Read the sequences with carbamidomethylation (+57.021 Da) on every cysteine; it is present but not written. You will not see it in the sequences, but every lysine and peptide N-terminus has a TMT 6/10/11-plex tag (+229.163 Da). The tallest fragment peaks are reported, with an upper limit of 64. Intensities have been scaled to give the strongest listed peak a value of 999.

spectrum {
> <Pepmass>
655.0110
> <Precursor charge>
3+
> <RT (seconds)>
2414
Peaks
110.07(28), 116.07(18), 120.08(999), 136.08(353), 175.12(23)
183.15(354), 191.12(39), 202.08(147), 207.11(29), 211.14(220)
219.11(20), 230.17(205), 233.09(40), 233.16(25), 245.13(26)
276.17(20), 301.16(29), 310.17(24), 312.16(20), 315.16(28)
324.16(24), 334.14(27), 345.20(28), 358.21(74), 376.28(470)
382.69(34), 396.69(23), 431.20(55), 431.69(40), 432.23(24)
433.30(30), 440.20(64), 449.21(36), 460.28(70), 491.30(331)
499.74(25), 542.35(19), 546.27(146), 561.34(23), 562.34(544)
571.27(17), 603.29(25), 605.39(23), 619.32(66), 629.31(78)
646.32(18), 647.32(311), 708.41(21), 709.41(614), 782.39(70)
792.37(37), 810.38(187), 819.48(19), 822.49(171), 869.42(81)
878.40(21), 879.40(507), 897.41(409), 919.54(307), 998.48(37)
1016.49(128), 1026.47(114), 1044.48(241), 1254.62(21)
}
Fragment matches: 376.28 [y1], 491.30 [y2], 562.34 [y3], 709.41 [y4], 822.49 [y5], 919.54 [y6], 460.28 [y6++], 345.20 [b1], 432.23 [b2], 546.27 [b3], 647.32 [b4], 810.38 [b5], 897.41 [b6], 1044.48 [b7], 1254.62 [b9], 629.31 [b4-H2O], 792.37 [b5-H2O], 879.40 [b6-H2O], 1026.47 [b7-H2O], 619.32 [a4], 782.39 [a5], 869.42 [a6], 1016.49 [a7], 183.15 [PL-CO internal], 191.12 [FA-CO internal], 211.14 [PL internal], 219.11 [FA internal], 245.13 [FP internal], 334.14 [FAD internal], 358.21 [FPL internal], 120.08 [immonium F], 136.08 [immonium Y], 230.17 [intact tag]
Sequence: DSNTYSFPLFADK (0.99)
Chemical formula: C85[13C]8H137N17[15N]2O27
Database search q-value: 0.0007
Measured neutral mass: 1962.011 Da
Stretches of unproven order: none

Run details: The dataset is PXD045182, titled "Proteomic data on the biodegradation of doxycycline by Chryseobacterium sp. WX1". The specimen is from Chryseobacterium sp. P567. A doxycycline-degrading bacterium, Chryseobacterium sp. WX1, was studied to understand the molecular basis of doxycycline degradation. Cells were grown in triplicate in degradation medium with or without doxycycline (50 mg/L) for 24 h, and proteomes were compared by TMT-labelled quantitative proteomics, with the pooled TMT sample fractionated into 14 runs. Sample details: strain: WX1; material: cells; time: 24 h; medium: doxycycline degradation medium. Protein cleavage by trypsin. The instrument was Orbitrap Exploris 480, and the fragmentation method was HCD.